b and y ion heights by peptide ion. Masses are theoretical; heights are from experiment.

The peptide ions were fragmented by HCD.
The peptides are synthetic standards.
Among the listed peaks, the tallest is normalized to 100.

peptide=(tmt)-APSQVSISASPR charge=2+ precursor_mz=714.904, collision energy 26
175.119 3 y1
272.172 4 y2
301.207 94 b1
359.204 3 y3
430.241 2 y4
485.292 2 b3
517.273 4 y5
564.804 12 y11²⁺
613.351 5 b4
712.419 6 b5
717.389 8 y7
799.451 4 b6
816.457 4 y8
912.535 5 b7
999.567 4 b8
1031.548 3 y10
1128.601 100 y11
1157.636 13 b10
1254.689 3 b11

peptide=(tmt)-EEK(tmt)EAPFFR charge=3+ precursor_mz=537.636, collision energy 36
175.119 73 y1
283.658 1 y4²⁺
322.187 5 y2
359.213 15 b1
423.260 15 b3²⁺
469.256 2 y3
487.782 64 b4²⁺
523.300 100 b5²⁺
562.327 16 y7²⁺
566.309 19 y4
571.827 24 b6²⁺
626.848 21 y8²⁺
637.346 30 y5
645.361 87 b7²⁺
718.895 38 b8²⁺
766.388 7 y6
974.556 2 b4
1045.593 4 b5
1289.714 2 b7

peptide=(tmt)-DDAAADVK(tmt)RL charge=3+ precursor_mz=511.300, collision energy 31
132.102 1 y1
345.197 4 b1
372.768 100 y4²⁺
430.282 3 y5²⁺
460.224 16 b2
501.319 1 y7²⁺
531.261 5 b3
536.837 26 y8²⁺
594.351 6 y9²⁺
602.298 7 b4
622.848 4 b8²⁺
673.335 3 b5
788.362 26 b6

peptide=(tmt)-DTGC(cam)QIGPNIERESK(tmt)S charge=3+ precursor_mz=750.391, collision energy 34
345.197 100 b1
418.245 77 y5²⁺
446.245 25 b2
463.308 14 y2
482.767 5 y6²⁺
503.266 26 b3
539.309 9 y7²⁺
550.340 39 y3
644.857 18 y9²⁺
663.297 35 b4
673.367 56 y10²⁺
679.382 40 y4
729.909 25 y11²⁺
785.896 18 b12²⁺
791.356 93 b5
793.939 9 y12²⁺
835.484 5 y5
850.417 12 b13²⁺
873.954 9 y13²⁺
893.933 7 b14²⁺
902.465 25 y14²⁺
904.440 53 b6
952.989 58 y15²⁺
961.461 37 b7
1172.557 11 b9
1288.706 5 y9
1345.727 16 y10
1414.683 7 b11

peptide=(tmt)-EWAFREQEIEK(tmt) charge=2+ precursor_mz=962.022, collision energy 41
359.213 71 b1
376.276 100 y1
505.318 31 y2
545.292 59 b2
616.329 59 b3
618.402 23 y3
689.880 12 y9²⁺
747.445 12 y4
763.398 29 b4
782.920 29 y10²⁺
875.504 15 y5
919.499 16 b5
1004.546 25 y6
1160.647 13 y7
1305.642 24 b8

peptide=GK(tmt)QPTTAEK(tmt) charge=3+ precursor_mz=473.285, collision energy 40
208.147 2 b2²⁺
272.176 1 b3²⁺
376.276 46 y1
415.287 100 b2
505.318 38 y2
543.345 40 b3
576.355 38 y3
677.403 36 y4
778.451 12 y5
875.504 4 y6

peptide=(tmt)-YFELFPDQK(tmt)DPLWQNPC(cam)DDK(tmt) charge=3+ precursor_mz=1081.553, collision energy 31
376.276 24 y1
393.234 10 b1
432.210 3 y5²⁺
491.303 16 y2
540.302 5 b2
606.330 3 y3
646.301 1 y8²⁺
669.345 13 b3
751.369 3 y10²⁺
766.360 2 y4
782.429 15 b4
813.950 6 b9²⁺
863.413 32 y5
871.464 100 b10²⁺
919.990 2 b11²⁺
929.497 23 b5
976.532 15 b12²⁺
977.456 15 y6
987.511 3 y12²⁺
1026.550 2 b6
1051.541 25 y13²⁺
1069.572 10 b13²⁺
1105.515 10 y7
1133.601 13 b14²⁺
1141.577 21 b7
1157.581 25 y15²⁺
1190.623 18 b15²⁺
1231.115 8 y16²⁺
1269.635 1 b8
1287.657 5 y17²⁺
1291.594 9 y8
1319.164 1 b17²⁺
1352.178 2 y18²⁺
1376.678 6 b18²⁺
1404.678 1 y9
1425.712 5 y19²⁺
1501.731 32 y10
1616.758 2 y11
1741.920 2 b10

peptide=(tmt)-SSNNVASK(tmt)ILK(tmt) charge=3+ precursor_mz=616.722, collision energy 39
317.202 32 b1
376.276 100 y1
404.234 17 b2
480.355 13 y4²⁺
489.360 71 y2
518.277 20 b3
523.871 36 y5²⁺
559.389 42 y6²⁺
602.444 46 y3
608.923 14 y7²⁺
623.861 69 b8²⁺
632.320 68 b4
665.945 12 y8²⁺
680.403 51 b9²⁺
722.966 21 y9²⁺
731.389 44 b5
736.945 38 b10²⁺
766.482 22 y10²⁺
802.426 33 b6
889.458 9 b7
959.702 6 y4
1046.734 12 y5
1117.771 12 y6

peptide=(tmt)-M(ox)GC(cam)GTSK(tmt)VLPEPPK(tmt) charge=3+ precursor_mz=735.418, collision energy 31
285.694 12 y3²⁺
376.276 17 y1
377.206 4 b1
398.742 3 y5²⁺
455.284 1 y6²⁺
473.328 12 y2
570.381 99 y3
594.258 2 b3
598.812 11 b7²⁺
648.346 40 b8²⁺
699.424 8 y4
704.888 100 b9²⁺
726.963 7 y9²⁺
752.327 1 b5
753.415 2 b10²⁺
777.487 2 y10²⁺
796.477 84 y5
805.998 4 y11²⁺
817.936 40 b11²⁺
866.462 2 b12²⁺
886.013 2 y12²⁺
909.561 17 y6
914.524 16 y13²⁺
1008.629 4 y7
1295.685 2 b8
1408.769 4 b9
1634.865 2 b11

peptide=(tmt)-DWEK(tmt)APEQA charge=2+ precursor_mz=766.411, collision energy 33
218.114 15 y2
345.197 77 b1
347.156 2 y3
444.209 28 y4
509.292 66 b4²⁺
515.246 6 y5
531.276 18 b2
544.811 97 b5²⁺
593.337 11 b6²⁺
657.858 100 b7²⁺
660.319 40 b3
721.888 52 b8²⁺
872.504 18 y6
1001.547 9 y7
1017.577 18 b4
1088.614 16 b5
1187.626 15 y8
1314.709 3 b7